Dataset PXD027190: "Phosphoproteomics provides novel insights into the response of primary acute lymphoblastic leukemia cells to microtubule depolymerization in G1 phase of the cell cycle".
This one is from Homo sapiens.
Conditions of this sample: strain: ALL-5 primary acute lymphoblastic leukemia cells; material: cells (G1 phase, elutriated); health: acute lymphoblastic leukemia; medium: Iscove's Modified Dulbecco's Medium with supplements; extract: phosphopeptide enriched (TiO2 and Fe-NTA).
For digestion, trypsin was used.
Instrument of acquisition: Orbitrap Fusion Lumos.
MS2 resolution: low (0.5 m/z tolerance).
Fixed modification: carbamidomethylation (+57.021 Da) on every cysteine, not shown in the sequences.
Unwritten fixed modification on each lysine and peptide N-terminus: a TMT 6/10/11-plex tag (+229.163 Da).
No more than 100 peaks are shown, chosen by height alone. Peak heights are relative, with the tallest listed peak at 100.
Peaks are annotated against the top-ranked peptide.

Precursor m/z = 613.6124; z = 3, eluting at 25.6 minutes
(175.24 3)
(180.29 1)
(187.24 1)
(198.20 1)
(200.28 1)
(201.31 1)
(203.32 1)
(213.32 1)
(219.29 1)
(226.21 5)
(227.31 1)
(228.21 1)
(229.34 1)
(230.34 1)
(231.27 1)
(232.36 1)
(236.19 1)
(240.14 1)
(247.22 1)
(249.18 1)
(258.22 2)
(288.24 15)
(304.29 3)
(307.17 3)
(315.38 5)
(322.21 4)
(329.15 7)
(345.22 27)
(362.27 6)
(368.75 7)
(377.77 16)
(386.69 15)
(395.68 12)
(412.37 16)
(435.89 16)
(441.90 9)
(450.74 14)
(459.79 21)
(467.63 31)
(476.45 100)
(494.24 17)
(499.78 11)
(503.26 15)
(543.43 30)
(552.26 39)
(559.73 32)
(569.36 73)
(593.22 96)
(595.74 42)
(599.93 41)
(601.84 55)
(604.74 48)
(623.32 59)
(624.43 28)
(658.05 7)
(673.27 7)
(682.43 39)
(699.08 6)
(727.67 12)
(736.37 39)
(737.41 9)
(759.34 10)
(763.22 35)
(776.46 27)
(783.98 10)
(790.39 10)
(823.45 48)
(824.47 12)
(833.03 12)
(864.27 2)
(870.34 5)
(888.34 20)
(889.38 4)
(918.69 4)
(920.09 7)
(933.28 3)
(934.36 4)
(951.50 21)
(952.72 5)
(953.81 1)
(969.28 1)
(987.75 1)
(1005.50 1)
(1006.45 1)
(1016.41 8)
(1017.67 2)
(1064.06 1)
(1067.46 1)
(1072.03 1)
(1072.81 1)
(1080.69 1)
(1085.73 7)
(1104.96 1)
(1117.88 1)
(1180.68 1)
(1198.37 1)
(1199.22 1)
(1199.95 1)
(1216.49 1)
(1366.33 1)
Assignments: 175.24 is y1 | 288.24 is y2 | 345.22 is y3 | 623.32 is y5 | 736.37 is y6 | 368.75 is y6 2+ | 823.45 is y7 | 412.37 is y7 2+ | 951.50 is y8 | 476.45 is y8 2+ | 759.34 is b5 | 888.34 is b6 | 1016.41 is b7 | 552.26 is b8 2+ | 682.43 is b10 2+ | 776.46 is b12 2+ | 833.03 is b13 2+ | 790.39 is b6-H3PO4 | 870.34 is b6-H2O | 395.68 is b6-H3PO4 2+ | 459.79 is b7-H3PO4 2+ | 499.78 is b7-H2O 2+ | 1005.50 is b8-H3PO4 | 503.26 is b8-H3PO4 2+ | 543.43 is b8-H2O 2+ | 559.73 is b9-H3PO4 2+ | 599.93 is b9-H2O 2+ | 673.27 is b10-H2O 2+ | 699.08 is b11-H3PO4 2+ | 727.67 is b12-H3PO4 2+ | 783.98 is b13-H3PO4 2+ | 624.43 is y5 isotope | 737.41 is y6 isotope | 824.47 is y7 isotope | 889.38 is b6 isotope | 1006.45 is b8-H3PO4 isotope
Ranked matches:
1) SS[Phospho]SSTEQSLM[Oxidation]MGLR (0.40)
2) SSS[Phospho]STEQSLM[Oxidation]MGLR (0.25)
3) SSSS[Phospho]TEQSLM[Oxidation]MGLR (0.20)
4) S[Phospho]SSSTEQSLM[Oxidation]MGLR (0.15)
Taxon: Homo sapiens; Precursor neutral mass: 1837.815 Da